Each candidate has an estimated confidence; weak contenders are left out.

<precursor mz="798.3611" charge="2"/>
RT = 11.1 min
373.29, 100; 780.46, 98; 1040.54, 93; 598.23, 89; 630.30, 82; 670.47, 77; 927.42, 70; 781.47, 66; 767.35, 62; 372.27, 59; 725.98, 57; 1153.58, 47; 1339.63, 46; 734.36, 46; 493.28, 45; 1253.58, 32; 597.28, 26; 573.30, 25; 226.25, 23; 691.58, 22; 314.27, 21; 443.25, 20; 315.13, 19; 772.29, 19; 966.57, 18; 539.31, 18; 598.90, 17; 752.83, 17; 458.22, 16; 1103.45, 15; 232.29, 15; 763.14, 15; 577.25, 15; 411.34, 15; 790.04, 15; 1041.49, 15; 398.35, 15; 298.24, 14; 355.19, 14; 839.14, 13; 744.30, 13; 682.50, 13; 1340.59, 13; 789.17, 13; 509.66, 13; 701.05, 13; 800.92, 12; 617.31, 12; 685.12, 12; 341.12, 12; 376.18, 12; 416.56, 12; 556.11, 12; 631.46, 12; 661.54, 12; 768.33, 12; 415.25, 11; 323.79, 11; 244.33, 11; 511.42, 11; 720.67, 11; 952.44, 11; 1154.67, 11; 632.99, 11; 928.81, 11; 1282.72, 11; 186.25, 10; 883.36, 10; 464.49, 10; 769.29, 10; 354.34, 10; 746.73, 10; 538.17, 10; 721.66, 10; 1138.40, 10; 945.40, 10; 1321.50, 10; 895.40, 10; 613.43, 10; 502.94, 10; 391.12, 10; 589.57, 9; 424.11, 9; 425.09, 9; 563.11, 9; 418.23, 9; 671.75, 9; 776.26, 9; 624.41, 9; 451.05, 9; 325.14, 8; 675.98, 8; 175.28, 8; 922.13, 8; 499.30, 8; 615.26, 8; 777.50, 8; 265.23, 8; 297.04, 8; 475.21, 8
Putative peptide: GAQGEILC[Carbamidomethyl]HHC[Carbamidomethyl]TGR [0.99]
PTMs: carbamidomethylation on C8 and carbamidomethylation on C11
Calculated mass: 1594.7093 Da
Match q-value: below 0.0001
Protein: GATA zinc finger domain-containing protein 1 (GATAD1, Q8WUU5)
Residues: 23-36
Neutral mass: 1594.708 Da
Peak assignments: 175.28 y1, 232.29 y2, 297.04 b4-NH3, 314.27 b4, 415.25 a5, 443.25 b5, 464.49 y7^2, 475.21 y4-H2O, 493.28 y4, 539.31 b6-NH3, 630.30 y5, 631.46 y5 13C, 670.47 y11^2, 734.36 y12^2, 767.35 y6, 768.33 y6 13C, 927.42 y7, 966.57 b9, 1040.54 y8, 1041.49 y8 13C, 1153.58 y9, 1154.67 y9 13C, 1282.72 y10, 1339.63 y11, 1340.59 y11 13C

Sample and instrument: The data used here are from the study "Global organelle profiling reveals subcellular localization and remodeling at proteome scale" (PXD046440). The study's record names Homo sapiens and Human coronavirus OC43. Protein cleavage by trypsin. Fragment spectra were generated by HCD and measured on Orbitrap Fusion Lumos. Fragment m/z values are accurate only to about 0.5.